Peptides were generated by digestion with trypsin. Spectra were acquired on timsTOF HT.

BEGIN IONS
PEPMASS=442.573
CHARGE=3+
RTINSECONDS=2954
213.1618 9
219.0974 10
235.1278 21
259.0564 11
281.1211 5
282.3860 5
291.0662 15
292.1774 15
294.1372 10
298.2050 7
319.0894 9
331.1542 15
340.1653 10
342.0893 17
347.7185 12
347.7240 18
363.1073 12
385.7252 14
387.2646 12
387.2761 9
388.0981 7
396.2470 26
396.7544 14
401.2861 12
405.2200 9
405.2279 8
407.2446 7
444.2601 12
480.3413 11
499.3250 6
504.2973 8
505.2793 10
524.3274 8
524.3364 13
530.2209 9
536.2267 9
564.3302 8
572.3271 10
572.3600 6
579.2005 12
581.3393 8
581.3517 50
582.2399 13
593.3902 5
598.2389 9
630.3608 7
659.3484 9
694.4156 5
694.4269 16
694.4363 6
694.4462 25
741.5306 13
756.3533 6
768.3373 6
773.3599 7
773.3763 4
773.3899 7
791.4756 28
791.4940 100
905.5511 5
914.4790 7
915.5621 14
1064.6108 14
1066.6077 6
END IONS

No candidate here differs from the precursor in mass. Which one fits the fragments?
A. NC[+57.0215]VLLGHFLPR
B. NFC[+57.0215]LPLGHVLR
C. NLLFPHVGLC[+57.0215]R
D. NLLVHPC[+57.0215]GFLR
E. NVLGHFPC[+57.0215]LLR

Result: B, NFC[+57.0215]LPLGHVLR.

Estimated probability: 0.99
Matched peaks:
y7 791.4940
y5 581.3517
y7^2+ 396.2470
y6^2+ 347.7240
y9 1064.6108
y3 387.2761
y5-NH3 564.3302
int. PLGH 405.2279
int. PLGHV 504.2973
y4 524.3274
int. LGHV 407.2446
y6 694.4363